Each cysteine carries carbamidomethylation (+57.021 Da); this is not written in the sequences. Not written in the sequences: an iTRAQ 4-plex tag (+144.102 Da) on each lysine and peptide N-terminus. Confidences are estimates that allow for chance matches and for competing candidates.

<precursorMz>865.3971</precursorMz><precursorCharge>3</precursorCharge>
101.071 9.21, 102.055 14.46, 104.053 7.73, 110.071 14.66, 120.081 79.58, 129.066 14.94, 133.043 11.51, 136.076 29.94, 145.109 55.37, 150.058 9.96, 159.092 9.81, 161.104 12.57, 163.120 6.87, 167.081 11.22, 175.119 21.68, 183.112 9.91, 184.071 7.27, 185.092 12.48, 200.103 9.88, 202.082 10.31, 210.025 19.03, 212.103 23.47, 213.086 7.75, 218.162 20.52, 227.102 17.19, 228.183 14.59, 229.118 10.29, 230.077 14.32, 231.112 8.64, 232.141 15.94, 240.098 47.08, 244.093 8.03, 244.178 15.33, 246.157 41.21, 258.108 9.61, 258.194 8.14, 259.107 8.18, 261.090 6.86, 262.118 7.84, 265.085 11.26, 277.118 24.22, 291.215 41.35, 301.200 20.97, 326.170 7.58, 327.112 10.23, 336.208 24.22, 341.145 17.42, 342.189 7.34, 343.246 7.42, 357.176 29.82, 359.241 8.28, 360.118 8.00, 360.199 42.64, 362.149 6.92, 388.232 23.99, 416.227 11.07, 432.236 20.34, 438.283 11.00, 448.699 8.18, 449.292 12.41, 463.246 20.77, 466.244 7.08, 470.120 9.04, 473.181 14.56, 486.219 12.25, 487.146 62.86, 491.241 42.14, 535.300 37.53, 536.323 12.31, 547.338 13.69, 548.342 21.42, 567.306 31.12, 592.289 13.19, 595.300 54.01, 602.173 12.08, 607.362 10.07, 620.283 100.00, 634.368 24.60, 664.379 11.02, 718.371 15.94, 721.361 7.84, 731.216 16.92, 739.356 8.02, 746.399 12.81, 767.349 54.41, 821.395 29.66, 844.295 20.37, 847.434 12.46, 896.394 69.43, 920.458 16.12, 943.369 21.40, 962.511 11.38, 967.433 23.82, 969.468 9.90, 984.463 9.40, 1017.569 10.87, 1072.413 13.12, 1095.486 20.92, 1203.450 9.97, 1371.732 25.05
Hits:
- SQMEFEAQVFKDPNEFNDM (0.99)
Mods: only the fixed ones | Formula: C108[13C]6H168N26[15N]2O37S2 | Share of listed intensity explained: 35% | Protein's organism: Mus musculus | Precursor neutral mass: 2593.169 Da
Explained peaks: y1 150.058 | y2 265.085 | b1 232.141 | b2 360.199 | b3 491.241 | b4 620.283 | b5 767.349 | b6 896.394 | b7 967.433 | b8 1095.486 | b2-H2O 342.189 | a3 463.246 | a4 592.289 | a5 739.356 | internal-PNE 341.145 | internal-FKD 535.300 | internal-VFKD 634.368 | imm. Q 101.071 | imm. E 102.055 | imm. M 104.053 | imm. F 120.081 | cleaved tag 145.109

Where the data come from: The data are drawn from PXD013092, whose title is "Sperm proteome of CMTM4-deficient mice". The sample is from Mus musculus. Sample details: material: sperm; itraq mix: Cmtm4 knockout and wild type. Digest: trypsin. The experiment used Q Exactive as its mass spectrometer.